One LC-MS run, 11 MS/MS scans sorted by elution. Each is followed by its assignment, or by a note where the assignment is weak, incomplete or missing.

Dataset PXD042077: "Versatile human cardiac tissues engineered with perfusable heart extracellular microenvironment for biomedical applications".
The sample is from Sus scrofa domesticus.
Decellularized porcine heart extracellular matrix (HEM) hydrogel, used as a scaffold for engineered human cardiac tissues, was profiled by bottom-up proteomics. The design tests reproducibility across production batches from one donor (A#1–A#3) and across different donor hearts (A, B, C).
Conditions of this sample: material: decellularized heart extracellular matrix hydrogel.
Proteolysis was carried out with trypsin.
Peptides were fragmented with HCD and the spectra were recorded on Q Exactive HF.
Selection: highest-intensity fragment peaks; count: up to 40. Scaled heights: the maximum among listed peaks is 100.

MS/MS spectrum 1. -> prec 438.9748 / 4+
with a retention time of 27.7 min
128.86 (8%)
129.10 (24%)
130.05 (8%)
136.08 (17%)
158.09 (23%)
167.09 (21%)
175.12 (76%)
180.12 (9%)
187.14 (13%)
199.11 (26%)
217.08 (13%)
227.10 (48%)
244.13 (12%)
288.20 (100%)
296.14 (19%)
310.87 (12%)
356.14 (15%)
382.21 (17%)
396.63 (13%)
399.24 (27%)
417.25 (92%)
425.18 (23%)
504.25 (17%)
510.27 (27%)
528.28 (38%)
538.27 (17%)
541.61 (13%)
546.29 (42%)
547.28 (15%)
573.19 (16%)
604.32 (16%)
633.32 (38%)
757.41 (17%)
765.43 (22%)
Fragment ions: 158.09: y1-NH3, 175.12: y1, 199.11: int(PE-CO), 217.08: int(ES), 227.10: int(PE), 288.20: y2, 356.14: int(PEE), 399.24: y3-H2O, 417.25: y3, 510.27: a4, 528.28: y4-H2O, 538.27: b4, 546.29: y4, 633.32: y5, 765.43: b6
Putative peptide: [Carbamidomethyl]-ITHEKVPEESEELR, 70% / other, 30%

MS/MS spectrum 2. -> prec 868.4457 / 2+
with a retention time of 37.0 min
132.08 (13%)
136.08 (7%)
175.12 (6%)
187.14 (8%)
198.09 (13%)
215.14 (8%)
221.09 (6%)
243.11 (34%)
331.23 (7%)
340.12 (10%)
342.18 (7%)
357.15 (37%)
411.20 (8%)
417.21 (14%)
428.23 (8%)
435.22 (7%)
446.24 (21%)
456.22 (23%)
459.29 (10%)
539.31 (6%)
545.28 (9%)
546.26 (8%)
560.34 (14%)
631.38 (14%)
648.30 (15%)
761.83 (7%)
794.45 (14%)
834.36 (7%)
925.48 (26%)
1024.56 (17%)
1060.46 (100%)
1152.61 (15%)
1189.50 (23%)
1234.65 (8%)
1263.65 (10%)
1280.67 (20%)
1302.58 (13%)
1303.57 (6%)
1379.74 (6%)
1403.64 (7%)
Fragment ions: 136.08: Imm-Y, 243.11: b2, 331.23: y3, 340.12: b3-NH3, 342.18: int(QNV), 357.15: b3, 428.23: a4, 456.22: b4, 459.29: y5, 560.34: y6, 631.38: y7, 925.48: y9, 1024.56: y10, 1152.61: y11, 1263.65: y12-NH3, 1280.67: y12, 1379.74: y13
Putative peptide: [Carbamidomethyl]-GQNVQQVMYATGALAK, 70% / other, 30%

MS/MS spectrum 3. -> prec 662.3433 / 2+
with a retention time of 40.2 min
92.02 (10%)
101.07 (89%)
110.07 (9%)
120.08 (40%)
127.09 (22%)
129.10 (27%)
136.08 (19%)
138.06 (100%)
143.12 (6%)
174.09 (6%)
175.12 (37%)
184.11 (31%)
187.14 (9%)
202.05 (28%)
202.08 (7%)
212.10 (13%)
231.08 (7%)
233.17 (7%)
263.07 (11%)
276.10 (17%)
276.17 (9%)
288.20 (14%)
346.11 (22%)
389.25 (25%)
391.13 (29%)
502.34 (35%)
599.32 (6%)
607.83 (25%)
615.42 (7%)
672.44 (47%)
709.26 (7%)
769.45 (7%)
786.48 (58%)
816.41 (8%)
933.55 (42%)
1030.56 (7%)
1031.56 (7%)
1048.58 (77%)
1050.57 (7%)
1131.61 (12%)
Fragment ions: 101.07: a1, 120.08: Imm-F, 175.12: y1, 212.10: b2-CH4SO, 263.07: int(M[Oxidation]D), 276.10: b2, 288.20: y2, 389.25: y3, 391.13: b3, 502.34: y4, 615.42: y5, 672.44: y6, 709.26: b6, 769.45: y7-NH3, 786.48: y7, 933.55: y8, 1031.56: y9-NH3, 1048.58: y9, 1131.61: y10-CH4SO
Putative peptide: [Carbamidomethyl]-AM[Oxidation]DFNGILTIR, 90%
Chemical formula: C57H94N16O18S
Mass error: +5.1 ppm
Matched intensity: 61%

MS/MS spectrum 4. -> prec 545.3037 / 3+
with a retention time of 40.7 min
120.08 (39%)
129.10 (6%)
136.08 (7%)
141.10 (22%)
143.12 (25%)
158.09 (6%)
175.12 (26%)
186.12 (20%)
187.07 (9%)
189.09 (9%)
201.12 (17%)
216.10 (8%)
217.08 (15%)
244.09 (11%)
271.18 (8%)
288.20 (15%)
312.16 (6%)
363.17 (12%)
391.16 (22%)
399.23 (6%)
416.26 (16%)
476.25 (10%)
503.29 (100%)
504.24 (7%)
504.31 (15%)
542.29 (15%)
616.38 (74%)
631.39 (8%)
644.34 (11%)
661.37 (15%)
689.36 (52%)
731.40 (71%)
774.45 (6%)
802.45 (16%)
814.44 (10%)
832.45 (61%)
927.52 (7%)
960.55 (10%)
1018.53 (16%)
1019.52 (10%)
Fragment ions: 120.08: Imm-F, 129.10: y1-H2O, 143.12: a1, 631.39: y5, 960.55: y8
Putative peptide: [Carbamidomethyl]-IGEGFLTDLSQLRK, 25% / other, 75%

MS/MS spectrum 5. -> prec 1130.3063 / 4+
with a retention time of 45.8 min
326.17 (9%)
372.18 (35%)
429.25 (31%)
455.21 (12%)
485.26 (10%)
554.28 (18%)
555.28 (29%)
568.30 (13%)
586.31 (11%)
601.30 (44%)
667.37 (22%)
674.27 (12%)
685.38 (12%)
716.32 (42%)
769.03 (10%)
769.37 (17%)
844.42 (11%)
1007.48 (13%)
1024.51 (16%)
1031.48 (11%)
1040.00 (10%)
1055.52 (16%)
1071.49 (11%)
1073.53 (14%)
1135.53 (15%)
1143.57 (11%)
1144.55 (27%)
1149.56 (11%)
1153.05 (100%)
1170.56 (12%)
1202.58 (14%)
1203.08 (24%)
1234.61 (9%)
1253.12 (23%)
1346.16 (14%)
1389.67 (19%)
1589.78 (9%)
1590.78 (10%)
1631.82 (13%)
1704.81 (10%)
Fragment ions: 326.17: int(VPE), 372.18: b3, 429.25: y4, 485.26: b4, 555.28: int(PESLQ), 568.30: b5-H2O, 586.31: b5, 601.30: y6, 667.37: b6-H2O, 685.38: b6, 716.32: y7, 769.03: y20+++, 769.37: y20+++ M+1, 844.42: y8, 1007.48: y9, 1031.48: y18-NH3++, 1040.00: y18++, 1055.52: b10-H2O, 1073.53: b10, 1135.53: y10, 1153.05: y20++, 1202.58: y21++, 1203.08: y21++ M+1, 1234.61: y11, 1253.12: y22++, 1346.16: y23++, 1389.67: y24++, 1631.82: y14
Putative peptide: LEELTVTDATPESLQLSWTVPEGQFDHFLVQYKN[Deamidated]GDGQPK, 90%
Chemical formula: C203H305N49O68
Mass error: +1.0 ppm
Matched intensity: 79%

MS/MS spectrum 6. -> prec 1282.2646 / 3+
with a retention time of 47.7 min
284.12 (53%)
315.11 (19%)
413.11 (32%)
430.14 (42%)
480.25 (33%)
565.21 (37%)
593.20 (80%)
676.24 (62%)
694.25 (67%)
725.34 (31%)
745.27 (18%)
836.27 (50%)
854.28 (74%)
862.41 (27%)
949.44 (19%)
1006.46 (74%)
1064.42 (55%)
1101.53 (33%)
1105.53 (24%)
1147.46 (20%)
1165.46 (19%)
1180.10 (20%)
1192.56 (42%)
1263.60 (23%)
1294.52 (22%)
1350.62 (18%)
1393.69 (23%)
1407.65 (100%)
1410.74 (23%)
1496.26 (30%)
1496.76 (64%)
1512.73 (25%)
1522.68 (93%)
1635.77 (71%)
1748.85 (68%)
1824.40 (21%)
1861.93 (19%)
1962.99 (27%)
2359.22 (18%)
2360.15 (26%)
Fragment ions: 284.12: int(PAD), 315.11: b2, 430.14: b3, 565.21: a4, 593.20: b4, 676.24: b5-H2O, 694.25: b5, 725.34: y6, 836.27: b6-H2O, 854.28: b6, 862.41: y7, 949.44: y8, 1006.46: y9, 1064.42: b8, 1105.53: y10, 1147.46: b9-H2O, 1165.46: b9, 1180.10: y23++, 1192.56: y11, 1263.60: y12, 1294.52: b10-H2O, 1350.62: y13, 1407.65: y14, 1496.26: y29++, 1496.76: y29++ M+1, 1522.68: y15, 1635.77: y16, 1748.85: y17, 1861.93: y18, 1962.99: y19
Putative peptide: [Carbamidomethyl]-C[Carbamidomethyl]PDYTC[Carbamidomethyl]PITFSSPADITILLDGSASVGSHNFDTTK, 75% / other, 25%

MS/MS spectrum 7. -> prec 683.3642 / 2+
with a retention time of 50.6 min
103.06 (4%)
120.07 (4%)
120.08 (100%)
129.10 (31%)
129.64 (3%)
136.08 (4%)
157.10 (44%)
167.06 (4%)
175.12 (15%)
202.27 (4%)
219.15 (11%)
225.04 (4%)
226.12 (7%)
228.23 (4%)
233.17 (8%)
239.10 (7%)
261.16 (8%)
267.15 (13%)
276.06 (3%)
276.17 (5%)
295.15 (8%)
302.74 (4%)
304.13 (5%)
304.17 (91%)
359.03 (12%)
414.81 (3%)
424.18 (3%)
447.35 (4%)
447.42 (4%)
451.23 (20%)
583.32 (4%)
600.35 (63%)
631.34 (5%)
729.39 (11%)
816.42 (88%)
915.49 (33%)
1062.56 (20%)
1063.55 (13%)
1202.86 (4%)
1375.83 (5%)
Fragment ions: 120.08: Imm-F, 129.10: a1, 157.10: b1, 175.12: y1, 226.12: int(PQ), 267.15: int(FF-CO), 276.17: a2, 295.15: int(FF), 304.17: b2, 451.23: b3, 583.32: y5-NH3, 600.35: y5, 729.39: y6, 816.42: y7, 915.49: y8, 1062.56: y9
Putative peptide: [Carbamyl]-LFFVSEPQSIR, 90%
Chemical formula: C63H96N16O18
Mass error: +3.7 ppm
Matched intensity: 81%
Protein match: Titin (A0A480SN35)

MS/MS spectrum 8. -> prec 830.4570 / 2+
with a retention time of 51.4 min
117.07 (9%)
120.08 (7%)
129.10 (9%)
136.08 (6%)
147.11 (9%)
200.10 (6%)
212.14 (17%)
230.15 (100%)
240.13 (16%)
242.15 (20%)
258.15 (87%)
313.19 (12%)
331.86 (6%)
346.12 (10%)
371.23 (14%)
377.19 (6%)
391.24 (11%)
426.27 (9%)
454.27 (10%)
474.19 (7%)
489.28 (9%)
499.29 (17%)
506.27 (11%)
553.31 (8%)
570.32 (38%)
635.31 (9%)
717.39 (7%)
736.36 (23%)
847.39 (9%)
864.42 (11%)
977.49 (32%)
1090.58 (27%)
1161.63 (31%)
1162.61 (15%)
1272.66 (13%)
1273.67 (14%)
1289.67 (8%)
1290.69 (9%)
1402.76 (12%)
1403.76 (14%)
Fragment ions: 117.07: a1, 129.10: y1-H2O, 147.11: y1, 200.10: int(QA), 230.15: a2, 240.13: b2-H2O, 242.15: int(LQ), 258.15: b2, 313.19: int(LQA), 371.23: b3, 391.24: y3, 426.27: int(LLQA), 474.19: int(QTED), 499.29: b4, 506.27: y4, 553.31: b5-NH3, 570.32: b5, 635.31: y5, 736.36: y6, 847.39: y7-NH3, 864.42: y7, 977.49: y8, 1090.58: y9, 1161.63: y10, 1272.66: y11-NH3, 1273.67: y11-NH3 M+1, 1289.67: y11, 1402.76: y12, 1403.76: y12 M+1
Putative peptide: [Carbamidomethyl]-SLLQAILQTEDMLK, 70% / other, 30%

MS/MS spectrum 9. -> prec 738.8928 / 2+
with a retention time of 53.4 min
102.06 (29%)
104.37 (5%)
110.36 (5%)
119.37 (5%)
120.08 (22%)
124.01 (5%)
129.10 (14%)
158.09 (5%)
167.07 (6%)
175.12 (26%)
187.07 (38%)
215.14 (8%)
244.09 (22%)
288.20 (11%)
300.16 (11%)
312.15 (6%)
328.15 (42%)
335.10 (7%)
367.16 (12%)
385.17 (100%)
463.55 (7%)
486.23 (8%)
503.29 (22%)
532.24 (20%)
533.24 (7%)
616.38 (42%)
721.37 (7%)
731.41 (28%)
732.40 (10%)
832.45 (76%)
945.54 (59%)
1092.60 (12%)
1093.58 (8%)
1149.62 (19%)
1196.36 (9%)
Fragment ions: 102.06: Imm-E, 120.08: Imm-F, 158.09: y1-NH3, 175.12: y1, 187.07: int(GE), 215.14: int(LT), 244.09: int(GEG), 288.20: y2, 300.16: a3, 328.15: b3, 367.16: b4-H2O, 385.17: b4, 503.29: y4, 532.24: b5, 616.38: y5, 731.41: y6, 832.45: y7, 945.54: y8, 1092.60: y9, 1149.62: y10
Putative peptide: [Formyl]-IGEGFLTDLSQLR, 90%
Chemical formula: C65H105N17O22
Mass error: +6.1 ppm
Matched intensity: 85%

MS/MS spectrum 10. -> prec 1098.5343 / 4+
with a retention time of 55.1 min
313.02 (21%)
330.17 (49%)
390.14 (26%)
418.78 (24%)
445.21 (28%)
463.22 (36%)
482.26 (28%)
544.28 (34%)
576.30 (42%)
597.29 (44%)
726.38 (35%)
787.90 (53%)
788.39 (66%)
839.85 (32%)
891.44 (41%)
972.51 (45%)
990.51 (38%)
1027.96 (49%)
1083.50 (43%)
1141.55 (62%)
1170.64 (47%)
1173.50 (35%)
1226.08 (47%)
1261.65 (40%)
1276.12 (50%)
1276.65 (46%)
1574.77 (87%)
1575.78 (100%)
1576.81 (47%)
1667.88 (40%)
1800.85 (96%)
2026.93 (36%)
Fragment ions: 330.17: int(SEI), 445.21: b4-H2O, 463.22: b4, 482.26: y4, 576.30: b5, 597.29: y5, 787.90: y13++, 788.39: y13++ M+1, 891.44: b8, 972.51: b9-H2O, 990.51: b9, 1027.96: y17++, 1083.50: y18-NH3++, 1261.65: y10, 1276.12: y22++, 1574.77: y13, 1575.78: y13 M+1, 1800.85: y32++
Putative peptide: FVSEIVDTVYEGGDSIQVGLVQYN[Deamidated]SDPTDEFFLKDFSTK picked at isotope +1, 65% / FVSEIVDTVYEGGDSIQVGLVQYNSDPTDEFFLKDFSTK picked at isotope +2, 20%

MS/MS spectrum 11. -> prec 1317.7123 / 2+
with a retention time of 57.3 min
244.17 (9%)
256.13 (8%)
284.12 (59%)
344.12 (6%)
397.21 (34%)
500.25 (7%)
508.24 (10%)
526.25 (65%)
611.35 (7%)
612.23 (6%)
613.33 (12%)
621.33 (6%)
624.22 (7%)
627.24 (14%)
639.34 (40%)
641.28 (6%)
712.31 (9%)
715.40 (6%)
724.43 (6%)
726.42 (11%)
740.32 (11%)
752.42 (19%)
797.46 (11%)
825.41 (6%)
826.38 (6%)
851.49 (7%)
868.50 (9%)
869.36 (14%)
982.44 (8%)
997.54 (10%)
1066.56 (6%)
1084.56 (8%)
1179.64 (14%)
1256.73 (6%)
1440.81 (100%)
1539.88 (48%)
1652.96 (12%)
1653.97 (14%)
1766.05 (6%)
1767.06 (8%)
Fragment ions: 244.17: y2, 256.13: int(SPA), 284.12: int(ADP), 344.12: b3, 397.21: int(PGEL), 500.25: int(PSPAF), 526.25: int(PGELE), 613.33: int(PSPAFI), 627.24: b6, 639.34: int(PGELEL), 715.40: y7, 740.32: b7, 869.36: b8, 982.44: b9, 1256.73: y12, 1440.81: y14, 1539.88: y15, 1652.96: y16, 1653.97: y16 M+1, 1766.05: y17, 1767.06: y17 M+1
Putative peptide: [Carbamyl]-NADPGELELIVPSPAFILAAESLPK, 35% / other, 65%